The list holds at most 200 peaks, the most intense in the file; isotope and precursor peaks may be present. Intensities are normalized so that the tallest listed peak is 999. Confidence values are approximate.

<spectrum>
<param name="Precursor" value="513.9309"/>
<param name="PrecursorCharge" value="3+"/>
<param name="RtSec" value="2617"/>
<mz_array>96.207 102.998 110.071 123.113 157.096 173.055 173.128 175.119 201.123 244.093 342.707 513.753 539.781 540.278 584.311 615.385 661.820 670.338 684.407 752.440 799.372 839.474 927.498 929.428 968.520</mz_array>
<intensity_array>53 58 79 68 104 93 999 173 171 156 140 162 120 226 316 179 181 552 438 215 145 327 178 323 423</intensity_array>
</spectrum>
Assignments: 175.12: y1 +R, 615.39: y5, 752.44: y6 +H, 839.47: y7 +S, 968.52: y8 +E, 584.31: y10(2+) +AQ, 670.34: y12(2+) +GD, 201.12: b2 +SL, 539.78: y9-18(2+), 540.28: y9-17(2+), 661.82: y12-17(2+), 173.13: a2, 173.06: internal GD, 244.09: internal GDA, 110.07: imm(H)
Candidates, best first:
1. SLGDAQESHDVLLR | 99%
Chemical formula: C64H106N20O24
Intensity explained: 72%
Cleavages seen: 7 of 13
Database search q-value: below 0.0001
Species: Toxoplasma gondii
Precursor neutral mass: 1538.771 Da
Order taken from the database: S1-L2, G3-D4, A5-Q6, D10-L13

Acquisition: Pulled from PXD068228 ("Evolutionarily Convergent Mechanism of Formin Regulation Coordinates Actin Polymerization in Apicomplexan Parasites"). Origin (species): Toxoplasma gondii ME49. Experimental condition: strain: ME49; extract: in-gel tryptic digest. The protease used was trypsin. Measured on Orbitrap Eclipse.